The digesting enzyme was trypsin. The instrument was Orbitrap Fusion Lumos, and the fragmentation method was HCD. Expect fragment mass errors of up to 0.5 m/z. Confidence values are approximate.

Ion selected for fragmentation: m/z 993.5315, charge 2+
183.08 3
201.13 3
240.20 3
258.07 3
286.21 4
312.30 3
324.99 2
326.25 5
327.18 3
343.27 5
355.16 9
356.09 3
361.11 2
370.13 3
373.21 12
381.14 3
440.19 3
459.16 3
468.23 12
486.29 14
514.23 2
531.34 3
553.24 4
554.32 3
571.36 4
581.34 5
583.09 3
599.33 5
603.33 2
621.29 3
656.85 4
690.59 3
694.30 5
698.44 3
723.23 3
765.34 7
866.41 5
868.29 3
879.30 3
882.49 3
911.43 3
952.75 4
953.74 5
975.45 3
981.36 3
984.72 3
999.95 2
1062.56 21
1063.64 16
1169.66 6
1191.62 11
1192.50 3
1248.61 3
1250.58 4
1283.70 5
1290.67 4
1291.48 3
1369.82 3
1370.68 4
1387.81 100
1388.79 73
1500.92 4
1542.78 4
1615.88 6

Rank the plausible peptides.
LSGIDIPVEPVTSEQFVR
Confidence: 98%

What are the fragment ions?
y6 at 765.34 | y7 at 866.41 | y9 at 1062.56 | y10 at 1191.62 | y12 at 1387.81 | y13 at 1500.92 | y14 at 1615.88 | b2 at 201.13 | b3 at 258.07 | b5 at 486.29 | b6 at 599.33 | y4-H2O at 531.34 | y12-NH3 at 1370.68 | b2-H2O at 183.08 | b3-H2O at 240.20 | b5-H2O at 468.23 | b6-H2O at 581.34 | a4 at 343.27 | a6 at 571.36 | precursor-H2O^2 at 984.72 | y9+i at 1063.64 | y10+i at 1192.50 | y12+i at 1388.79

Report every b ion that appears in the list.
b2, b3, b5 and b6.

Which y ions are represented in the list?
y6, y7, y9, y10, y12, y13 and y14.

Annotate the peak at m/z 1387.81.
At m/z 1387.81 the ion is y12, which denotes the last 12 residues (PVEPVTSEQFVR), charge 1+.

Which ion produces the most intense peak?
At m/z 1387.81: y12, corresponding to the last 12 residues (PVEPVTSEQFVR), charge 1+.